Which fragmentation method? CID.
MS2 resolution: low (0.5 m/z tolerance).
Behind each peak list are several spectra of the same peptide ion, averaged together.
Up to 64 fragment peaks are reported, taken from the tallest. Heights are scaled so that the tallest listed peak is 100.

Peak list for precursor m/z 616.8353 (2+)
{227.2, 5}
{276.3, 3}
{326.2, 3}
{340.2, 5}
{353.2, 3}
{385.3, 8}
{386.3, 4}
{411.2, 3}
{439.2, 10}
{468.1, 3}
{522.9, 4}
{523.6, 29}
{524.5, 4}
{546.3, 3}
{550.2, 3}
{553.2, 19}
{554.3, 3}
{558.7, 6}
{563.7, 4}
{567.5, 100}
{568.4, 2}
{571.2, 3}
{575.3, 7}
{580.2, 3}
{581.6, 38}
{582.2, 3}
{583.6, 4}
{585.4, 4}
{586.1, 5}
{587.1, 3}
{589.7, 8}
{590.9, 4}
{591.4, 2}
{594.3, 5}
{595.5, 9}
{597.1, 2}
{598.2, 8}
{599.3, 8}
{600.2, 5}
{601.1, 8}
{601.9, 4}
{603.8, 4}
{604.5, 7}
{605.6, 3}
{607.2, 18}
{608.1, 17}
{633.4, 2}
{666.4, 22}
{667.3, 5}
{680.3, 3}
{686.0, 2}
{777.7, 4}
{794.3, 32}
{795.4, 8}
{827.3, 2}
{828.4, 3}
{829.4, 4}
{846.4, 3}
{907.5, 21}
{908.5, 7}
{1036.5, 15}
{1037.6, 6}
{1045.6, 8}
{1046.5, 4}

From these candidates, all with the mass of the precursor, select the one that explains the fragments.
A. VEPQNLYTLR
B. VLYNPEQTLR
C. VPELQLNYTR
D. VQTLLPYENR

The answer is C. Matched b and y fragment ions: 4 for A, 2 for B, 10 for C and 2 for D.

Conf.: near certain
Fragment assignments: 326.2: b3; 411.2: a4; 439.2: y3 or b4; 550.2: b5-NH3; 553.2: y4; 554.3: y4 isotope; 567.5: y9++; 666.4: y5; 667.3: y5 isotope; 680.3: b6; 794.3: y6; 795.4: y6 isotope; 907.5: y7; 908.5: y7 isotope; 1036.5: y8; 1037.6: y8 isotope